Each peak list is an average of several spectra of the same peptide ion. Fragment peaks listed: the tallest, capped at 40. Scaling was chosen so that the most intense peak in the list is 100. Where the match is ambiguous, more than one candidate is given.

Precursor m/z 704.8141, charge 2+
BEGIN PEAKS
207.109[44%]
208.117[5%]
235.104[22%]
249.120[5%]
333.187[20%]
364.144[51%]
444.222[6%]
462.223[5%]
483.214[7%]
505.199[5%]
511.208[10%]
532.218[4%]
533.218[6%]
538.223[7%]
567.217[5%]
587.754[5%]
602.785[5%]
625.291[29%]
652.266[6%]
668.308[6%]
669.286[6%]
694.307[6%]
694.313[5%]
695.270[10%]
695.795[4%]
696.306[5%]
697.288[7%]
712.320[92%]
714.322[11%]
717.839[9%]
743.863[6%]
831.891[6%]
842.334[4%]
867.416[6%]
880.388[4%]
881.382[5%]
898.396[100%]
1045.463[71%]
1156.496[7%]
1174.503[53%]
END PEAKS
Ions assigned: 333.187 y2, 462.223 y3, 625.291 y4, 712.320 y5, 898.396 y6, 1045.463 y7, 1174.503 y8, 587.754 y8²⁺, 235.104 b2, 364.144 b3, 511.208 b4, 697.288 b5, 444.222 y3-H2O, 694.313 y5-H2O, 880.388 y6-H2O, 1156.496 y8-H2O, 207.109 a2, 483.214 a4, 669.286 a5, 695.795 precursor-H2O²⁺, 696.306 precursor-H2O²⁺ iso1, 881.382 y6-H2O iso1
Top hit: SFEFWSYEWK (0.99)
Formula: C71H85N13O18

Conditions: The sample derives from Zea mays. Note that fragmentation was by CID.